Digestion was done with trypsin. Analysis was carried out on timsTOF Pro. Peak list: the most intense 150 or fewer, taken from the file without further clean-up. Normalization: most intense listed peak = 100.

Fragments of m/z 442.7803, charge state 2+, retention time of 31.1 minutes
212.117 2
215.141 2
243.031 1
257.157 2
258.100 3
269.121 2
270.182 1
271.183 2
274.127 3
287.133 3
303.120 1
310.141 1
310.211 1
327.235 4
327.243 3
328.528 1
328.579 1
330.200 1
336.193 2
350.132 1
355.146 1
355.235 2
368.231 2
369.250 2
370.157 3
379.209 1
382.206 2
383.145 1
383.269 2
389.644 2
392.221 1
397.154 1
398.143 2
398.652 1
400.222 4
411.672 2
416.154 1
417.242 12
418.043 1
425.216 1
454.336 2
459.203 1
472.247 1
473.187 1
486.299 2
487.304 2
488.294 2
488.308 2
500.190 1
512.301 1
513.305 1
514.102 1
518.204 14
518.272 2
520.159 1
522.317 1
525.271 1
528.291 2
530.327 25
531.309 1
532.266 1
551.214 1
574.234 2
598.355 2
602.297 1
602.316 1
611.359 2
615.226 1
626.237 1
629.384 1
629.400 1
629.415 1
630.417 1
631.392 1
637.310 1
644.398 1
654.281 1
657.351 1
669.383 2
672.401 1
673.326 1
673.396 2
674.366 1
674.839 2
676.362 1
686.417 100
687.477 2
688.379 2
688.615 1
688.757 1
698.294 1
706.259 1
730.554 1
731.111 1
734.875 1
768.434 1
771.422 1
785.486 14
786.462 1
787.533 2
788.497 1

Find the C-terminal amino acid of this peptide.
Arginine, symbol R.

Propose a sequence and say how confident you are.
VVGVILER
Match confidence: 99%

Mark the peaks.
y4-NH3++ 257.16 | internal-GVI 270.18 | y2-NH3 287.13 | b4 355.24 | internal-VGVI 369.25 | y3-NH3 400.22 | y3 417.24 | y4-NH3 513.31 | y4 530.33 | y5 629.40 | y6-NH3 669.38 | y6 686.42 | y7 785.49

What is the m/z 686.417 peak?
The ion y6 gives the peak at m/z 686.417; it corresponds to the last 6 residues (GVILER), charge 1+.

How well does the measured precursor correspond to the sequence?
The computed m/z is 442.7818; the error is therefore -3.4 ppm.

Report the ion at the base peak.
m/z 686.417 represents y6, namely the last 6 residues (GVILER), charge 1+.

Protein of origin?
Integration host factor subunit beta (ihfB, B8H6A5), residues 25 to 32.